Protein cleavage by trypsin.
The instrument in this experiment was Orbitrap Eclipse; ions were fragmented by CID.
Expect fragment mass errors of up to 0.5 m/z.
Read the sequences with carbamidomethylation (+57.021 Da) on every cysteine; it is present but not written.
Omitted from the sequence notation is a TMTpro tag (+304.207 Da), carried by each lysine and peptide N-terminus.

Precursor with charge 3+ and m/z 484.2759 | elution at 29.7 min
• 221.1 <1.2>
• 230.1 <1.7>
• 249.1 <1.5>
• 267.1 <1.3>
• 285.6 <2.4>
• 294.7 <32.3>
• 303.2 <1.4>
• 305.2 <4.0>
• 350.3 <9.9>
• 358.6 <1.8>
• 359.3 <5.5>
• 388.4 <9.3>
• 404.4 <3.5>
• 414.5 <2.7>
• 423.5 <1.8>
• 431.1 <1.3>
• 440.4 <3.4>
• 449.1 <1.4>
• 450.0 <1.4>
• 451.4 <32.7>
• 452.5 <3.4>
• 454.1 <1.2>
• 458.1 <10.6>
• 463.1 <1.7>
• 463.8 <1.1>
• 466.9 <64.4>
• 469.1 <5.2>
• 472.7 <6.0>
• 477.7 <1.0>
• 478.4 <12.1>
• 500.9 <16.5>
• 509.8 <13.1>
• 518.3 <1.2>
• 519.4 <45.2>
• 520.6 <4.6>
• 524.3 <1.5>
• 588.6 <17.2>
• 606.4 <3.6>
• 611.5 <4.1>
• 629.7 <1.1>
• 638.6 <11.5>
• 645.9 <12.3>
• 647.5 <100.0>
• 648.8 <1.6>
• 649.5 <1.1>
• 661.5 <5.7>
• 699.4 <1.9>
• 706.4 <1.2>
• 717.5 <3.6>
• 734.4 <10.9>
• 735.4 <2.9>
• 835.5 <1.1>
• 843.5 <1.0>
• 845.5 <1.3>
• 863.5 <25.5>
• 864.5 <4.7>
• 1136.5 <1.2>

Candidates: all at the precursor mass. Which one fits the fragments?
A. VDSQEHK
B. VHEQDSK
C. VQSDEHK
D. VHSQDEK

The answer is A.

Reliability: 0.99
Ions assigned: 451.4 -> y(1), 588.6 -> y(2), 294.7 -> y(2)^2, 717.5 -> y(3), 466.9 -> y(5)^2, 404.4 -> b(1), 519.4 -> b(2), 606.4 -> b(3), 734.4 -> b(4), 863.5 -> b(5), 500.9 -> b(6)^2, 414.5 -> y(4)-H2O^2, 350.3 -> y(6)^3 or y(3)-H2O^2, 458.1 -> y(5)-H2O^2 or y(5)-NH3^2, 478.4 -> precursor-H2O^3, 452.5 -> y(1) iso1, 520.6 -> b(2) iso1, 735.4 -> b(4) iso1, 864.5 -> b(5) iso1